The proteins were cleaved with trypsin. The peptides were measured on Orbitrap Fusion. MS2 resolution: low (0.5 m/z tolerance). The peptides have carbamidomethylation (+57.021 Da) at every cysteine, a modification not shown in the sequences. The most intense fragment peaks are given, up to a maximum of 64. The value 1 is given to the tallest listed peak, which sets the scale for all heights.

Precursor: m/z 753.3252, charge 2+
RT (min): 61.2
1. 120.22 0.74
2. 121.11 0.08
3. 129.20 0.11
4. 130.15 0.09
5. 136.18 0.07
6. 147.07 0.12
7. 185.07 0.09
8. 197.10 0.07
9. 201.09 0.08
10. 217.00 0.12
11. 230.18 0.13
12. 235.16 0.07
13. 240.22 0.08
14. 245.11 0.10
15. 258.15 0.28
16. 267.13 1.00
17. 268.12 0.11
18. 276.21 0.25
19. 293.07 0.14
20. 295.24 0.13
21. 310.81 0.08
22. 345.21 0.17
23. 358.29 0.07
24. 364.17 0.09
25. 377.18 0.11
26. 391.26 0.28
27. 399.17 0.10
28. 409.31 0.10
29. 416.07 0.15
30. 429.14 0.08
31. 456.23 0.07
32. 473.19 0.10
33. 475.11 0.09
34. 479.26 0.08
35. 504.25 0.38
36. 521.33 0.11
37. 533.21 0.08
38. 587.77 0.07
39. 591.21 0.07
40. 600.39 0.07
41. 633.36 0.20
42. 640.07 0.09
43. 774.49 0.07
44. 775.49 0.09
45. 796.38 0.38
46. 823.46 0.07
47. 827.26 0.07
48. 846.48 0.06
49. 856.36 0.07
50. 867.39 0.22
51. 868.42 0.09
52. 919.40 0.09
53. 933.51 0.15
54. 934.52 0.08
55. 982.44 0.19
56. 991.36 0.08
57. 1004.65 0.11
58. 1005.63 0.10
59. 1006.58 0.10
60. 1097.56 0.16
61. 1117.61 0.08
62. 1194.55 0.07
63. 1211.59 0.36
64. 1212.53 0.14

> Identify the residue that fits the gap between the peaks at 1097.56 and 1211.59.
The difference is 114.03, which corresponds to asparagine (N), residue mass 114.04.

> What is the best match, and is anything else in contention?
FFNDDAYEIDEK (prob. 99%)

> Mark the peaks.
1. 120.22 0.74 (?)
2. 121.11 0.08 (?)
3. 129.20 0.11 (y1-H2O+)
4. 130.15 0.09 (?)
5. 136.18 0.07 (Imm-Y)
6. 147.07 0.12 (y1+)
7. 185.07 0.09 (?)
8. 197.10 0.07 (?)
9. 201.09 0.08 (?)
10. 217.00 0.12 (?)
11. 230.18 0.13 (?)
12. 235.16 0.07 (?)
13. 240.22 0.08 (?)
14. 245.11 0.10 (?)
15. 258.15 0.28 (y2-H2O+)
16. 267.13 1.00 (a2+)
17. 268.12 0.11 (?)
18. 276.21 0.25 (y2+)
19. 293.07 0.14 (?)
20. 295.24 0.13 (b2+)
21. 310.81 0.08 (?)
22. 345.21 0.17 (?)
23. 358.29 0.07 (?)
24. 364.17 0.09 (?)
25. 377.18 0.11 (?)
26. 391.26 0.28 (y3+ or b3-H2O+)
27. 399.17 0.10 (?)
28. 409.31 0.10 (b3+)
29. 416.07 0.15 (?)
30. 429.14 0.08 (?)
31. 456.23 0.07 (?)
32. 473.19 0.10 (?)
33. 475.11 0.09 (?)
34. 479.26 0.08 (?)
35. 504.25 0.38 (y4+)
36. 521.33 0.11 (?)
37. 533.21 0.08 (?)
38. 587.77 0.07 (?)
39. 591.21 0.07 (?)
40. 600.39 0.07 (?)
41. 633.36 0.20 (y5+)
42. 640.07 0.09 (?)
43. 774.49 0.07 (?)
44. 775.49 0.09 (?)
45. 796.38 0.38 (y6+)
46. 823.46 0.07 (?)
47. 827.26 0.07 (?)
48. 846.48 0.06 (?)
49. 856.36 0.07 (b7-NH3+)
50. 867.39 0.22 (y7+)
51. 868.42 0.09 (y7+ 13C)
52. 919.40 0.09 (?)
53. 933.51 0.15 (?)
54. 934.52 0.08 (?)
55. 982.44 0.19 (y8+)
56. 991.36 0.08 (?)
57. 1004.65 0.11 (?)
58. 1005.63 0.10 (?)
59. 1006.58 0.10 (?)
60. 1097.56 0.16 (y9+)
61. 1117.61 0.08 (?)
62. 1194.55 0.07 (y10-NH3+)
63. 1211.59 0.36 (y10+)
64. 1212.53 0.14 (?)

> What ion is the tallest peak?
m/z 267.13 is assigned as a2+, that is, the first 2 residues (FF), charge 1+, minus CO.

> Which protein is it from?
Glutamate--tRNA ligase (gltX, A0QUY7), residues 384 to 395.